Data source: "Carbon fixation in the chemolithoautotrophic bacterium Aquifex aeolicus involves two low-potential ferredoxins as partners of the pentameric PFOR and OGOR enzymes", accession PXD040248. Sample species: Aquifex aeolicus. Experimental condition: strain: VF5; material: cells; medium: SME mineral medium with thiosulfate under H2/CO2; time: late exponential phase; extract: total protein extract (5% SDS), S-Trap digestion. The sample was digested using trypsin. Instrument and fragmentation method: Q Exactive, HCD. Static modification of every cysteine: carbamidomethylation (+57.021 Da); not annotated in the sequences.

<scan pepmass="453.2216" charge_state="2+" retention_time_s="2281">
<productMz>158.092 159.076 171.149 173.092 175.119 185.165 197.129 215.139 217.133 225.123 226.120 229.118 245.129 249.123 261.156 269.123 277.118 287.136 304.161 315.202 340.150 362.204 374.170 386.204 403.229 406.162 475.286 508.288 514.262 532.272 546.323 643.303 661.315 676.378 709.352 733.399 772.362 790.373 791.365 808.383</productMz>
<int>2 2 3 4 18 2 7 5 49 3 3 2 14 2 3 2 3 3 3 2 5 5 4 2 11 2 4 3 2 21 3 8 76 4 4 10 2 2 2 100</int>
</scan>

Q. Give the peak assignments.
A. 175.119: y1 +R | 304.161: y2 +E | 403.229: y3 +V | 532.272: y4 +E | 661.315: y5 +E | 808.383: y6 +F | 245.129: b2 +PF | 374.170: b3 +E | 158.092: y1-NH3 | 287.136: y2-NH3 | 386.204: y3-NH3 | 514.262: y4-H2O | 643.303: y5-H2O | 790.373: y6-H2O | 217.133: a2 | 229.118: internal EV | 249.123: internal FE-CO | 277.118: internal FE | 406.162: internal FEE

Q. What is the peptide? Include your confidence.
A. PFEEVER
Conf.: 99%